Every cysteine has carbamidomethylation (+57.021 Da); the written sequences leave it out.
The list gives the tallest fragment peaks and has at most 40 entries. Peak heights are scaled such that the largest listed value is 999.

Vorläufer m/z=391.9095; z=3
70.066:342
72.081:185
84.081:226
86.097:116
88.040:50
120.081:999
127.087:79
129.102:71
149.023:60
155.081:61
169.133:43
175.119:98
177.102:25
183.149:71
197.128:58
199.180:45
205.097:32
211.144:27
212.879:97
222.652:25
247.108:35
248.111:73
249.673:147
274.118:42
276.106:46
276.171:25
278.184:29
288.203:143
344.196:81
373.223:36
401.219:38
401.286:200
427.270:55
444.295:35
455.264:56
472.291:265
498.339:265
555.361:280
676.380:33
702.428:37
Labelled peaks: 175.119: y1, 288.203: y2, 401.286: y3, 498.339: y4, 249.673: y4(2+), 555.361: y5, 278.184: y5(2+), 702.428: y6, 276.171: b2, 373.223: b3, 472.291: b4, 676.380: b6, 455.264: b4-17, 444.295: a4, 127.087: internal GP-28, 155.081: internal GP, 169.133: internal PV-28, 177.102: internal FG-28, 183.149: internal PI-28, 197.128: internal PV, 205.097: internal FG, 211.144: internal PI, 344.196: internal FPV, 401.219: internal PVFG, 70.066: Imm-P, 72.081: Imm-V, 84.081: Imm-K-17, 86.097: Imm-L/I, 120.081: Imm-F
Rank 1: KFPVFGPIIR (confidence 0.99)
Mods: none | Calculated monoisotopic mass: 1172.7070 Da | Explained intensity: 87% | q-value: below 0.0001 | Species: Cryptococcus neoformans

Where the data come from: The origin of the sample is Cryptococcus neoformans VNI. Experimental condition: strain: clinical isolate 2807 (VNI); material: cytoplasmic protein extract of yeast cells; medium: minimal medium. Proteolysis: trypsin. These spectra were measured on Q Exactive HF.